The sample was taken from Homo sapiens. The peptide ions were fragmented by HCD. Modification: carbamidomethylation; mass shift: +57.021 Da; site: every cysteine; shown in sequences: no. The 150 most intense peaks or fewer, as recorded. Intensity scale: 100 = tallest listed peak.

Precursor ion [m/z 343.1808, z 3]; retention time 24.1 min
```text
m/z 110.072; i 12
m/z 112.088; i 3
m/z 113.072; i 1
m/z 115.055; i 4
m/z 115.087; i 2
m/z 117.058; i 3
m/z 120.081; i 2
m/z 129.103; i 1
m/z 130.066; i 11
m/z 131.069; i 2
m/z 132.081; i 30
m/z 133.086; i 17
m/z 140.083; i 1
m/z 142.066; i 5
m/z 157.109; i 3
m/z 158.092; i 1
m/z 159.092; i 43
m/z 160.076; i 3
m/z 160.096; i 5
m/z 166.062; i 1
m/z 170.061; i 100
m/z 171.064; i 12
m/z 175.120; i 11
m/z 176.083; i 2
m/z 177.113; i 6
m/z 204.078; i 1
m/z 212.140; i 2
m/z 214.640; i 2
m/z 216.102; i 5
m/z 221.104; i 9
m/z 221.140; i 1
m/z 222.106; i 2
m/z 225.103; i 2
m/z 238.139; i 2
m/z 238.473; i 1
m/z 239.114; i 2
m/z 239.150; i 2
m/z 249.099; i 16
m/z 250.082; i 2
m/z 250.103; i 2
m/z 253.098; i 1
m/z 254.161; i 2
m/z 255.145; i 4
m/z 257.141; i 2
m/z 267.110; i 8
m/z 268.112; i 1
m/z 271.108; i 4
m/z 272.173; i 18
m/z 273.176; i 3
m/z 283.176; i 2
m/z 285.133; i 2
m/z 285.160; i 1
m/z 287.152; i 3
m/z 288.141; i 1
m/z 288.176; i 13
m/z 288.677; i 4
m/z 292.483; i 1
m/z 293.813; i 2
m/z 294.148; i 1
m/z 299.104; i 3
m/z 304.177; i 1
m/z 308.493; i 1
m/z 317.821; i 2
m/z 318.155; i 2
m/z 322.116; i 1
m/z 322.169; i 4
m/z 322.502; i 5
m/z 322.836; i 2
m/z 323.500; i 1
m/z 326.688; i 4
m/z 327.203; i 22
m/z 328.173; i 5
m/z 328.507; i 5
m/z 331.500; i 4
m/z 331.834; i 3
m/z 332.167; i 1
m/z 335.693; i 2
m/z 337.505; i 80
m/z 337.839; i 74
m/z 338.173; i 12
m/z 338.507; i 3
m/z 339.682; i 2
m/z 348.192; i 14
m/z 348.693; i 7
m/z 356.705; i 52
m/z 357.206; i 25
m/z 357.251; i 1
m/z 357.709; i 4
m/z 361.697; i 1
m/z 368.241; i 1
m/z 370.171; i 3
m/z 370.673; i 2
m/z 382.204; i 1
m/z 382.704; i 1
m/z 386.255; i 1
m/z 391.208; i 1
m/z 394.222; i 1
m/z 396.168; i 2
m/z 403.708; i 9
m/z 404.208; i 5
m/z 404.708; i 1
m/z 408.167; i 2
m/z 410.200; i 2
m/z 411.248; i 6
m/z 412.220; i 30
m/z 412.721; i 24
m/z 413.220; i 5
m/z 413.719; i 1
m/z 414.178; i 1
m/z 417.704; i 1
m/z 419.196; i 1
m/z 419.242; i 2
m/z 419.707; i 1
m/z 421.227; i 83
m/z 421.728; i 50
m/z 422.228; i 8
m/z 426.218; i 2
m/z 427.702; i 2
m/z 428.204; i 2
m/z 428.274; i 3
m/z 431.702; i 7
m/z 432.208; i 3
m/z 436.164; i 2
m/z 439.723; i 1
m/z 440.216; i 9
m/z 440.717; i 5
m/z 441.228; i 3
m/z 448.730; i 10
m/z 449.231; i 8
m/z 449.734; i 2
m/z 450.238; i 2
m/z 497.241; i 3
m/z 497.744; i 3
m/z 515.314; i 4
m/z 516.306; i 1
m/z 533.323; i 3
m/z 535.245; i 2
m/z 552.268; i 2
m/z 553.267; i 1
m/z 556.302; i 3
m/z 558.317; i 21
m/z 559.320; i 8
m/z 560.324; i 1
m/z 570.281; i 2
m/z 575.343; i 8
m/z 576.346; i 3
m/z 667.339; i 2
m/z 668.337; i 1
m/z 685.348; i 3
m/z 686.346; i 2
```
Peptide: WEHFRPR
Estimated probability: 99%
Mods: none | Error: +5.6 ppm | Measured neutral mass: 1026.521 Da
Annotated peaks:
mz,ion
110.072,immonium H
112.088,immonium R-NH3
120.081,immonium F
157.109,y1-H2O
158.092,y1-NH3
159.092,immonium W
160.096,immonium W isotope
175.120,y1
214.640,y3^2+
238.139,y5^3+
238.473,y5^3+ isotope
239.114,internal-EH-CO
249.099,internal-EH-H2O
250.103,internal-EH-H2O isotope
254.161,y2-H2O
255.145,y2-NH3
257.141,internal-HF-CO
267.110,internal-EH
268.112,internal-EH isotope
272.173,y2
273.176,y2 isotope
285.133,internal-HF
288.176,y4^2+
288.677,y4^2+ isotope
304.177,internal-FR
337.505,precursor-NH3^3+
337.839,precursor-NH3^3+ isotope
338.173,precursor-NH3^3+ 2nd isotope
338.507,precursor-NH3^3+ 3rd isotope
348.192,y5-NH3^2+
348.693,y5-NH3^2+ isotope
356.705,y5^2+
357.206,y5^2+ isotope
357.709,y5^2+ 2nd isotope
370.171,b5-NH3^2+
370.673,b5-NH3^2+ isotope
396.168,internal-EHF-H2O
411.248,y3-NH3
412.220,y6-H2O^2+
412.721,y6-H2O^2+ isotope
413.220,y6-H2O^2+ 2nd isotope
413.719,y6-H2O^2+ 3rd isotope
414.178,internal-EHF
421.227,y6^2+
421.728,y6^2+ isotope
422.228,y6^2+ 2nd isotope
428.274,y3
558.317,y4-NH3
559.320,y4-NH3 isotope
560.324,y4-NH3 2nd isotope
570.281,internal-EHFR
575.343,y4
576.346,y4 isotope